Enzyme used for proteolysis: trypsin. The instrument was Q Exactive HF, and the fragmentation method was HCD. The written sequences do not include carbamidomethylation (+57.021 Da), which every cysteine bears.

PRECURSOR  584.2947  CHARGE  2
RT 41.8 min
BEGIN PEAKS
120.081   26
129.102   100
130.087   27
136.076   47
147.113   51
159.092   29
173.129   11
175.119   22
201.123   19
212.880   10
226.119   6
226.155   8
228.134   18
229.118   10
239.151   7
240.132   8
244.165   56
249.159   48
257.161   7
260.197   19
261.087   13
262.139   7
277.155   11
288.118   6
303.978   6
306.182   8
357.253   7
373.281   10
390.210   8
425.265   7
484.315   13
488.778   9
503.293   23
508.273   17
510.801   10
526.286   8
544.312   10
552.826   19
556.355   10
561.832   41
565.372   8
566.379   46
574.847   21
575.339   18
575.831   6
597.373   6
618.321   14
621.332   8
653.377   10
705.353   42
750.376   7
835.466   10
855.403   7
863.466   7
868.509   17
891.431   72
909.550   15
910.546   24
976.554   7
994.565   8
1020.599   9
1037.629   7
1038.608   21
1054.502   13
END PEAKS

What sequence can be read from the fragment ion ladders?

Precursor: m/z 584.2947; charge: 2+; neutral mass: 1166.575 Da.

The y ions, taken from the C-terminus, build up from water plus a proton (19.018):
y1 175.119: +156.101 = R
y3 390.210: +215.091 = tentatively N + T, or Q + S, order unknown
y4 503.293: +113.083 = L/I
y5 618.321: +115.028 = D
y6 705.353: +87.032 = S
y7 891.431: +186.078 = W
y8 1054.502: +163.071 = Y
Remainder from the last y ion to MH+: 113.08 = L/I

Together the steps give LYWSDL{215.091}R, with each open stretch written as its mass. Each L may be isoleucine.

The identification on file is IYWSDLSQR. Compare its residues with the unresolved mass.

SQ weighs 215.091, for the gap of 215.091.
Whole peptide: calculated 1166.572 Da, measured 1166.575.

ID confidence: secure, 99%
Fragment annotation:
136.076	imm Y
159.092	imm W
175.119	y1
249.159	a2
277.155	b2
390.210	y3
503.293	y4
618.321	y5
705.353	y6
891.431	y7
1054.502	y8